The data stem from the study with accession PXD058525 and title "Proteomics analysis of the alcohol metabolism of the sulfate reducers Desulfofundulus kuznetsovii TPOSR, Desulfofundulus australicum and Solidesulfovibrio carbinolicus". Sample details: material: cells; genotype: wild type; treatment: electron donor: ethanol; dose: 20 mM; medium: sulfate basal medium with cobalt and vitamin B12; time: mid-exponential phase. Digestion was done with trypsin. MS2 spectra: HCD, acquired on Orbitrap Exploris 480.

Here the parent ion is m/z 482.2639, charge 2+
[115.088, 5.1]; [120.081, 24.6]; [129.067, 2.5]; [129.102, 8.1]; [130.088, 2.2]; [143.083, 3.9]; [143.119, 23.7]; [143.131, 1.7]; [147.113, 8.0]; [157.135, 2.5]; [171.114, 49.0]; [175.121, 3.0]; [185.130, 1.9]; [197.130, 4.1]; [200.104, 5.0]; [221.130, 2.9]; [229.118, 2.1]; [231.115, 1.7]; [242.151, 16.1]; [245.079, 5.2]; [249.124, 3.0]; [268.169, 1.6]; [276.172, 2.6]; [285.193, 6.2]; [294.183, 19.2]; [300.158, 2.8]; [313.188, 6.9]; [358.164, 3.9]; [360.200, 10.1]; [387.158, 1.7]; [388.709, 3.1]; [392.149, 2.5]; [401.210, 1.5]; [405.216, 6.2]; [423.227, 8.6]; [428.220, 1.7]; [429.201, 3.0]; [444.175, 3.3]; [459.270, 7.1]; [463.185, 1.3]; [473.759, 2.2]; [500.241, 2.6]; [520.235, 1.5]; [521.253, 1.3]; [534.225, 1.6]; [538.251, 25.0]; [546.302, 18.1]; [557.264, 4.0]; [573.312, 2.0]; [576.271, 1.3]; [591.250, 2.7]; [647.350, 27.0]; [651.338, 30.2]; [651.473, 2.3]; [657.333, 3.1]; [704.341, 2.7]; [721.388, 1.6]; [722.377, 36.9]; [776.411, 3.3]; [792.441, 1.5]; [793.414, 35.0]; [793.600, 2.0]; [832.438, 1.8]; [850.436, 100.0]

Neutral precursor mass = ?
(m/z − 1.00728) × 2 = 962.513 Da.

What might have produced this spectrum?
LGAAIDEFK
Certainty: 0.99

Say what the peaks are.
- y8, 850.436
- b2, 171.114
- y6, 722.377
- y7, 793.414
- y5, 651.338
- y4, 538.251
- immonium F, 120.081
- a2, 143.119
- y2, 294.183
- b3, 242.151
- y3, 423.227
- y1-H2O, 129.102
- y1, 147.113
- b4, 313.188
- a4, 285.193
- y3-H2O, 405.216
- int(DE), 245.079
- int(AA-CO), 115.088
- int(GAA), 200.104
- int(IDE), 358.164
- int(AA), 143.083
- int(AIDE), 429.201
- int(AID), 300.158
- y2-H2O, 276.172
- int(AI-CO), 157.135
- int(DEF), 392.149
- int(GA), 129.067
- y1-NH3, 130.088
- int(ID), 229.118
- int(AI), 185.130